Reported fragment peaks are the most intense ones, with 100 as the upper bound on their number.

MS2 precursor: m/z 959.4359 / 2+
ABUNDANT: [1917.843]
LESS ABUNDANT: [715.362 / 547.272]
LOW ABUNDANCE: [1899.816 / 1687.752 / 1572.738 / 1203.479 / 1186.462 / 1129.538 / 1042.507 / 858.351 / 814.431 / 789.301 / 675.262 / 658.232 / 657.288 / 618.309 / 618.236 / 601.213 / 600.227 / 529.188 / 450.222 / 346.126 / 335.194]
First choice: TEDSNAGNSGGNVPAPDSTK
Probability: 99%
Alternatives: none in contention
Calculated mass: 1916.8348 Da; Error: +11.7 ppm; Intensity explained: 92%; From protein: Golgin subfamily A member 3 (GOLGA3, Q08378); Organism: Homo sapiens; Observed mass: 1916.857 Da
Fragment matches: 335.194 y3, 346.126 b3, 450.222 y4, 529.188 b5-H2O, 547.272 y5, 600.227 b6-H2O, 601.213 b6-NH3, 618.236 b6, 618.309 y6, 658.232 b7-NH3, 675.262 b7, 715.362 y7, 789.301 b8, 814.431 y8, 1042.507 y11, 1129.538 y12, 1186.462 b13-NH3, 1203.479 b13, 1572.738 y17, 1687.752 y18, 1917.843 prec

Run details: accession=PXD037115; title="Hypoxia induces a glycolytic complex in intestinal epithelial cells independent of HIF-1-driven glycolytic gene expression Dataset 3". Taxonomy: Homo sapiens. The sample was digested using trypsin. The data come from Q Exactive. Processing: isotope clusters collapsed and converted to charge 1; other peaks left as measured.